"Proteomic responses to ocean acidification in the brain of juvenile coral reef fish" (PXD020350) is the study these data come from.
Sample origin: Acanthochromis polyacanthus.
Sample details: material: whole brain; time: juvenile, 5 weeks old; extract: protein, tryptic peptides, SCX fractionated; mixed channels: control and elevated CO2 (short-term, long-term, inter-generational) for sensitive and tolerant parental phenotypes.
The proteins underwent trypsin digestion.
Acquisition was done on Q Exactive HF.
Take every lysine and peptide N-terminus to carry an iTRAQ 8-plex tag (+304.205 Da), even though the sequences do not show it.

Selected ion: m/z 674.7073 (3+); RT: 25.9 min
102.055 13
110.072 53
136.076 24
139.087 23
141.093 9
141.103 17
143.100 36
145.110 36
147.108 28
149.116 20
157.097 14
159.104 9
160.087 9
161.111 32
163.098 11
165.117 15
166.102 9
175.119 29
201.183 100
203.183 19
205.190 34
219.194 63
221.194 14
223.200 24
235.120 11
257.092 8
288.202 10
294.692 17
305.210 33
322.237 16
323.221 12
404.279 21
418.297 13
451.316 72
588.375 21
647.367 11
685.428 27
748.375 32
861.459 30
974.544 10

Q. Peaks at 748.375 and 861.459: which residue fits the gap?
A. The gap comes to 113.084. The residue that fits is leucine or isoleucine (L/I), residue mass 113.084.

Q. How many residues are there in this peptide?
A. Number of residues: 12.

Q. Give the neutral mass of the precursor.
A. It is 2021.100 Da, since (m/z − 1.00728) × 3 gives that value.

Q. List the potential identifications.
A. VNDDLISEFPHK
ID confidence: secure, 99%

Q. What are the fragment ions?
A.
m/z 102.055: imm. E
m/z 110.072: imm. H
m/z 294.692: y2^2+
m/z 305.210: cleaved tag
m/z 404.279: b1
m/z 451.316: y1
m/z 588.375: y2
m/z 685.428: y3
m/z 748.375: b4
m/z 861.459: b5
m/z 974.544: b6

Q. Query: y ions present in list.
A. y1, y2 and y3.

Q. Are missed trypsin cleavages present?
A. There are none.

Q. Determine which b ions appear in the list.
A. b1, b4, b5 and b6.

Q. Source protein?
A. Discs, large homolog 3 (Drosophila) (A0A3Q1G508), residues 626 to 637 (not unique: other genes encoding it, 1).